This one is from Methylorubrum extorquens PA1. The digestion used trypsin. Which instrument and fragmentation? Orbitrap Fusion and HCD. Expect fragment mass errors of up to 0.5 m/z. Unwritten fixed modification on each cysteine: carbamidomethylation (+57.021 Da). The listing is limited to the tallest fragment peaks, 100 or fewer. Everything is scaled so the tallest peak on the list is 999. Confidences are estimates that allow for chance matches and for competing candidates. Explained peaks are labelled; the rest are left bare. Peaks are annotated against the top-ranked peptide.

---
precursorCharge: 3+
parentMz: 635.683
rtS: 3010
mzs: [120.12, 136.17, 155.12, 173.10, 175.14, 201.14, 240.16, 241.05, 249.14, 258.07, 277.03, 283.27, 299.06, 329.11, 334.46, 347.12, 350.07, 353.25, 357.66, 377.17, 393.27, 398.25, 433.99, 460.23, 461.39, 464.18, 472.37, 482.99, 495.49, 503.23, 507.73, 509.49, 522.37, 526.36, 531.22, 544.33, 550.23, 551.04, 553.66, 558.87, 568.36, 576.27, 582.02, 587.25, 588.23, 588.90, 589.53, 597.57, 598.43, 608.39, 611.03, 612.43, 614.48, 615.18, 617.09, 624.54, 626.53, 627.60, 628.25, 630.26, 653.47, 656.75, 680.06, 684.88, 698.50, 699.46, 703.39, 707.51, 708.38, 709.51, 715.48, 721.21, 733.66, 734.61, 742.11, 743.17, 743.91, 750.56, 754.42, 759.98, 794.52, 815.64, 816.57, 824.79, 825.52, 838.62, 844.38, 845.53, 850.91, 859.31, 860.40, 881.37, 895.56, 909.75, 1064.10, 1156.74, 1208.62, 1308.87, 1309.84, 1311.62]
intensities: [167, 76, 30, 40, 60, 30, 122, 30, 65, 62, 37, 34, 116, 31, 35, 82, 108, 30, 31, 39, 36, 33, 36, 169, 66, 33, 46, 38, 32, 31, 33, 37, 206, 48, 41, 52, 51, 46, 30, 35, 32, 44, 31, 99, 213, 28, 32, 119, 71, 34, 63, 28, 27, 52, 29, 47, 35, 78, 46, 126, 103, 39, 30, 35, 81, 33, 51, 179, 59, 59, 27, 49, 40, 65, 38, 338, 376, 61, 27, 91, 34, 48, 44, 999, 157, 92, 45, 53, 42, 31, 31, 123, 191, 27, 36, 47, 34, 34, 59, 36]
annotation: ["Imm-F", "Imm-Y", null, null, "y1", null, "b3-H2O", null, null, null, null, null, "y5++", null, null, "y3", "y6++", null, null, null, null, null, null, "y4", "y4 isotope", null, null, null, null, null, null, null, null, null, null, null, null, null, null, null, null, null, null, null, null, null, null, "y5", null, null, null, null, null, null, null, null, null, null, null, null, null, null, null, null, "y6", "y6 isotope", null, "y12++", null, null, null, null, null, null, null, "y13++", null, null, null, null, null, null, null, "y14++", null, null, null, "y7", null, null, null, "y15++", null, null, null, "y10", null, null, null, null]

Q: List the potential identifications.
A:
* GSLYATRPTLFTHIATR: 99%

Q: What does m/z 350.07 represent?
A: Identity of m/z 350.07: y6++ - the last 6 residues (THIATR), charge 2+.

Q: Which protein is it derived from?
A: Quinone oxidoreductase (BK022_09555, A0A1S1P6A5), residues 255 to 271; the same sequence is also encoded elsewhere (other genes: 2).

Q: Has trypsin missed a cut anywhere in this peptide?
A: No site was missed.

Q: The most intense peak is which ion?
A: m/z 824.79 is due to y14++, that is, the last 14 residues (YATRPTLFTHIATR), charge 2+.